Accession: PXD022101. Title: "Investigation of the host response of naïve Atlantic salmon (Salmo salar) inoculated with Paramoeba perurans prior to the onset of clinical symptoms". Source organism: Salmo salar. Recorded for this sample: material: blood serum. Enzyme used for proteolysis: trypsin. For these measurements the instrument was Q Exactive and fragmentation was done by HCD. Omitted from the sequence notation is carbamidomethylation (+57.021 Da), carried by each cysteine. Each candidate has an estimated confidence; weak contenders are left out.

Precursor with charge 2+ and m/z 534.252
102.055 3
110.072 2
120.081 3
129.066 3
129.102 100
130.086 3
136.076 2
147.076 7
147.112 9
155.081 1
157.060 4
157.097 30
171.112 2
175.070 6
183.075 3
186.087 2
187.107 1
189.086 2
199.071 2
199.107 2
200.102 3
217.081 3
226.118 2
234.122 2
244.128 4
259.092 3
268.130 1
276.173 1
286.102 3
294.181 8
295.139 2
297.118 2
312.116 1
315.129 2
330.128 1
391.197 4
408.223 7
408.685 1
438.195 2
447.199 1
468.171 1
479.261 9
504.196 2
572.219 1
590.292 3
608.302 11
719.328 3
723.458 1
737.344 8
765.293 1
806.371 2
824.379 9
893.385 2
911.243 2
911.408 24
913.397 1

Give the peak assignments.
102.055: E immonium
120.081: F immonium
129.102: a2
130.086: y1-17
147.076: int SS-28
147.112: y1
157.060: int SS-18
157.097: b2
175.070: int SS
186.087: int AN
187.107: int VS
189.086: int SE-28
199.071: int SE-18
217.081: int SE
226.118: b3-18
244.128: b3
259.092: int EE
294.181: y2
297.118: int EAN-18
312.116: int EEA-18
315.129: int EAN
330.128: int EEA
391.197: y3-17
408.223: y3
447.199: y8-18^2
479.261: y4
590.292: y5-18
608.302: y5
719.328: y6-18
737.344: y6
806.371: y7-18
824.379: y7
911.408: y8

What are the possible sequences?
{"GVSSEEANFK": 0.99}

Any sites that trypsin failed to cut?
No site was missed.